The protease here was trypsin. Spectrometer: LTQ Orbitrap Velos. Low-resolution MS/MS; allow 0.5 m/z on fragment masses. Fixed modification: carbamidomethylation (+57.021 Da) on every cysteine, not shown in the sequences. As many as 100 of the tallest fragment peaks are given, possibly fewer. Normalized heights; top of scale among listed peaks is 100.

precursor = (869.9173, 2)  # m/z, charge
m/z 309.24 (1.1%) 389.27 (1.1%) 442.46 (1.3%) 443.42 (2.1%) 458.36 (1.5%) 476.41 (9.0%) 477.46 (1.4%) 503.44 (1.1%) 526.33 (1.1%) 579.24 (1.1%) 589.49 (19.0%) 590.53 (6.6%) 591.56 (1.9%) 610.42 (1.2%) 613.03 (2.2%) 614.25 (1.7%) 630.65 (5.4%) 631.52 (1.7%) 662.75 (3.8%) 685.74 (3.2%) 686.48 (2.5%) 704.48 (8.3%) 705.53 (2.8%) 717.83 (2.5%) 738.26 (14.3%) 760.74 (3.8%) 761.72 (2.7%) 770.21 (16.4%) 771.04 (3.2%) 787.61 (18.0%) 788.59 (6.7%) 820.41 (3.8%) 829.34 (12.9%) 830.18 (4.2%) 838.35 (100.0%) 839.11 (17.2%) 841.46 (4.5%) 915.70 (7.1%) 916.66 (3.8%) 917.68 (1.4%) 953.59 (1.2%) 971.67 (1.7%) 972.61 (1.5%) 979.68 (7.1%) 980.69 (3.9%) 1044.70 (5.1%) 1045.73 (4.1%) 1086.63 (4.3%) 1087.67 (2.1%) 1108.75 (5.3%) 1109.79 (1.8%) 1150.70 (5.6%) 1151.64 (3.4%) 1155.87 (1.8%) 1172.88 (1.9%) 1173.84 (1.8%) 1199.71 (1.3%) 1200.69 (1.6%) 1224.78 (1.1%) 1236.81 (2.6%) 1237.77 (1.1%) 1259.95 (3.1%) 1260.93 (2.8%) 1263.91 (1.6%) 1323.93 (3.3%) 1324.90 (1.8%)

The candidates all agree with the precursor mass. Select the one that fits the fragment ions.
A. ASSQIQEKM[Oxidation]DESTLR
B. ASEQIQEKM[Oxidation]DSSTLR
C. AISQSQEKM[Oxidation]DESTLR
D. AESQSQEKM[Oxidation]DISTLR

D = AESQSQEKM[Oxidation]DISTLR. Matched b and y ions per candidate: 3 for A, 7 for B, 3 for C and 15 for D.

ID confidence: very strong, 99%
Identified fragments: [(476.41, "y4"), (589.49, "y5"), (704.48, "y6"), (979.68, "y8"), (1108.75, "y9"), (1236.81, "y10"), (1323.93, "y11"), (770.21, "y13^2"), (1150.70, "b10"), (686.48, "y6-18"), (477.46, "y4+i"), (590.53, "y5+i"), (705.53, "y6+i"), (980.69, "y8+i"), (1109.79, "y9+i"), (1151.64, "b10+i"), (1237.77, "y10+i"), (1324.90, "y11+i")]